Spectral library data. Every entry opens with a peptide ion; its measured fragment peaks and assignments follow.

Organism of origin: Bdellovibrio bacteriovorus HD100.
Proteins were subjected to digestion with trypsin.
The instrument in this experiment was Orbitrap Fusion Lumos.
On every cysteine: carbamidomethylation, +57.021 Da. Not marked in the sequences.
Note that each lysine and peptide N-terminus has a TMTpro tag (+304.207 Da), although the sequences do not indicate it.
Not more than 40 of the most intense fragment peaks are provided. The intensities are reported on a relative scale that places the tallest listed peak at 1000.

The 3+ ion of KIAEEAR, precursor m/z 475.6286
[632.372,1000]
[1102.599,741]
[246.156,564] y2
[635.381,515]
[634.880,448]
[1104.597,376]
[1116.634,286]
[590.365,284] b5++
[1112.631,280]
[1114.642,266]
[525.844,237] b4++
[226.822,219]
[548.373,155]
[461.322,142] b3++
[375.199,133] y3
[688.359,111] y6
[576.368,109]
[1085.573,108]
[1130.594,104]
[1108.621,94]
[623.859,80]
[1018.588,73]
[1031.556,73]
[575.277,72] y5
[425.805,67] b2++
[369.262,60] b1++
[598.357,60]
[1095.616,57]
[511.846,55]
[596.854,51]
[230.170,46]
[1097.612,42]
[305.214,40] tag ion
[229.130,36] y2-NH3
[889.549,34]
[233.179,31]
[411.807,29]
[761.497,29]
[247.147,28]
[388.290,26]
P(correct): 0.99

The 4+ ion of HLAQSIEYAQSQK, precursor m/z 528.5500
[712.408,1000]
[711.907,480]
[479.287,244]
[175.119,191]
[542.810,182] b7++ isotope
[451.321,176] y1
[598.337,175]
[597.336,159]
[412.240,152] b5-H2O++
[542.310,149] b7++
[226.814,148]
[421.748,141]
[226.830,141]
[705.416,139]
[703.396,130]
[514.805,112]
[421.246,108] b5++
[418.297,89]
[835.469,86] y12++
[834.464,81]
[505.331,81]
[377.729,76] b4++
[626.397,73] b3
[1149.631,68]
[468.783,62] b6-H2O++
[442.274,62] b1
[1249.694,56]
[676.890,50]
[619.415,46]
[666.407,44] y3
[237.134,43]
[949.509,42]
[833.462,40]
[641.397,40]
[604.359,38]
[640.898,37]
[677.383,37]
[305.214,37] tag ion
[388.286,37]
[1248.692,34]
P(correct): 0.99